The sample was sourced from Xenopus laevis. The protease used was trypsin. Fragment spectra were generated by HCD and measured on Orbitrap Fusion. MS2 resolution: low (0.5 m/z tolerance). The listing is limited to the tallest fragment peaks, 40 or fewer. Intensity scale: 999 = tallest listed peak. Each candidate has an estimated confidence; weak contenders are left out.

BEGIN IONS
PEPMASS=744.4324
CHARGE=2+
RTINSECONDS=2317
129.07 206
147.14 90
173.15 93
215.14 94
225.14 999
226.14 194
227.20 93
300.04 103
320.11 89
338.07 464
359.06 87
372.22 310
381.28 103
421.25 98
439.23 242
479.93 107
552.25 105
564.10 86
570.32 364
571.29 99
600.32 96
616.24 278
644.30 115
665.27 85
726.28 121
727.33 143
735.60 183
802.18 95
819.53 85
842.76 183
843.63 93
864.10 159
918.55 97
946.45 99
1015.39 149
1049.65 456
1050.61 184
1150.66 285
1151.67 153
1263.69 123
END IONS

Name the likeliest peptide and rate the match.
SHITPVLAVPTPQK
Confidence: almost certain
Not ruled out: none close

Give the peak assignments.
129.07 (y1-H2O) | 147.14 (y1) | 225.14 (b2) | 320.11 (b3-H2O) | 338.07 (b3) | 372.22 (y3) | 421.25 (b4-H2O) | 439.23 (b4) | 552.25 (y5-H2O) | 570.32 (y5) | 571.29 (y5 isotope) | 735.60 (precursor-H2O(2+)) | 819.53 (b8) | 918.55 (b9) | 1049.65 (y10) | 1050.61 (y10 isotope) | 1150.66 (y11) | 1151.67 (y11 isotope) | 1263.69 (y12)

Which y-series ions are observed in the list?
y1, y3, y5, y10, y11 and y12.

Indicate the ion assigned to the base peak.
m/z 225.14: b2, the first 2 residues (SH), charge 1+.

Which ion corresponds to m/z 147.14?
The peak at m/z 147.14 is the ion y1, which here means the last residue (K), charge 1+.

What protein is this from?
Treacher Collins-Franceschetti syndrome 1 S homeolog isoform X1 (tcof1.S, A0A8J0UYA2), residues 1408 to 1421 (not unique: other genes encoding it, 1).